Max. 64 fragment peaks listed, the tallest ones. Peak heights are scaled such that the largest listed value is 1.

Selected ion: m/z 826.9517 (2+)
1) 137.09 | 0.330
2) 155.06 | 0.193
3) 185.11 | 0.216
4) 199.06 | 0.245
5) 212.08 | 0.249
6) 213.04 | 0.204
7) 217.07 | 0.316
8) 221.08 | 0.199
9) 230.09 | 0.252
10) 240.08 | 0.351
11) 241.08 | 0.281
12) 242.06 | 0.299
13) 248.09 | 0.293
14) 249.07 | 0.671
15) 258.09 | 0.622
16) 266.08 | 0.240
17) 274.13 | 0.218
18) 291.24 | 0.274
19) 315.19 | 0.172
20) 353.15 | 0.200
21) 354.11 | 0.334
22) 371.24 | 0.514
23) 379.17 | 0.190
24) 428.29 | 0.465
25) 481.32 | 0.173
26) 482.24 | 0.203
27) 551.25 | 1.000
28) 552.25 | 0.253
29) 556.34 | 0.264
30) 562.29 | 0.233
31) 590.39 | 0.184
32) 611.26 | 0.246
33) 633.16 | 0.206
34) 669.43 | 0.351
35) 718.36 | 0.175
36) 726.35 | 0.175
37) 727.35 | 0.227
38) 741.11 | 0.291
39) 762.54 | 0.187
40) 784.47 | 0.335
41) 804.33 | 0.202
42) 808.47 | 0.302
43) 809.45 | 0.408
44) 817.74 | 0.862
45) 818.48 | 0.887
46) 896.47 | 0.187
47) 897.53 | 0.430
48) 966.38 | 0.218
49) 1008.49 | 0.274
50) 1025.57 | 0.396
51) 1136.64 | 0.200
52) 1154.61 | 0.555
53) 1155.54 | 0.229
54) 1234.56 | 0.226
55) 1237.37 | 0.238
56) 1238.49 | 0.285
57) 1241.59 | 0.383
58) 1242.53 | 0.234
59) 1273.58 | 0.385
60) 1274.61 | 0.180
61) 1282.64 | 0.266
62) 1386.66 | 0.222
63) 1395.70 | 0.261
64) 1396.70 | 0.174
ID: QELQEQLDLQHK[Label:13C(6)15N(2)]K[Label:13C(6)15N(2)] - 99%
Formula: C58[13C]12H117N17[15N]4O24
Precursor error: +1.5 ppm
Bond coverage: 11 of 12
Protein match: Mitotic spindle assembly checkpoint protein MAD1 (MAD1L1, Q9Y6D9)
Protein's organism: Homo sapiens
Precursor neutral mass: 1651.889 Da
Peaks accounted for:
1) 137.09 | 0.330 y1-H2O
2) 155.06 | 0.193 y1
3) 185.11 | 0.216 ?
4) 199.06 | 0.245 ?
5) 212.08 | 0.249 ?
6) 213.04 | 0.204 ?
7) 217.07 | 0.316 ?
8) 221.08 | 0.199 ?
9) 230.09 | 0.252 a2
10) 240.08 | 0.351 b2-H2O
11) 241.08 | 0.281 ?
12) 242.06 | 0.299 ?
13) 248.09 | 0.293 ?
14) 249.07 | 0.671 ?
15) 258.09 | 0.622 b2
16) 266.08 | 0.240 ?
17) 274.13 | 0.218 y2-NH3
18) 291.24 | 0.274 y2
19) 315.19 | 0.172 ?
20) 353.15 | 0.200 b3-H2O
21) 354.11 | 0.334 b3-NH3
22) 371.24 | 0.514 b3
23) 379.17 | 0.190 ?
24) 428.29 | 0.465 y3
25) 481.32 | 0.173 b4-H2O
26) 482.24 | 0.203 b4-NH3
27) 551.25 | 1.000 ?
28) 552.25 | 0.253 ?
29) 556.34 | 0.264 y4
30) 562.29 | 0.233 ?
31) 590.39 | 0.184 ?
32) 611.26 | 0.246 b5-NH3
33) 633.16 | 0.206 ?
34) 669.43 | 0.351 y5
35) 718.36 | 0.175 ?
36) 726.35 | 0.175 ?
37) 727.35 | 0.227 ?
38) 741.11 | 0.291 ?
39) 762.54 | 0.187 ?
40) 784.47 | 0.335 y6
41) 804.33 | 0.202 ?
42) 808.47 | 0.302 ?
43) 809.45 | 0.408 ?
44) 817.74 | 0.862 precursor-H2O²⁺
45) 818.48 | 0.887 ?
46) 896.47 | 0.187 ?
47) 897.53 | 0.430 y7
48) 966.38 | 0.218 b8-H2O
49) 1008.49 | 0.274 ?
50) 1025.57 | 0.396 y8
51) 1136.64 | 0.200 y9-H2O
52) 1154.61 | 0.555 y9
53) 1155.54 | 0.229 y9 iso1
54) 1234.56 | 0.226 ?
55) 1237.37 | 0.238 ?
56) 1238.49 | 0.285 ?
57) 1241.59 | 0.383 ?
58) 1242.53 | 0.234 ?
59) 1273.58 | 0.385 ?
60) 1274.61 | 0.180 ?
61) 1282.64 | 0.266 y10
62) 1386.66 | 0.222 ?
63) 1395.70 | 0.261 y11
64) 1396.70 | 0.174 y11 iso1

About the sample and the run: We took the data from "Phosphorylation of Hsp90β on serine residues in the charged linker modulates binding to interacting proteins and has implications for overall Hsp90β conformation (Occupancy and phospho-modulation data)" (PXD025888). Material from Homo sapiens was analysed. Analysis was carried out on Orbitrap Fusion. MS2 resolution: low (0.5 m/z tolerance).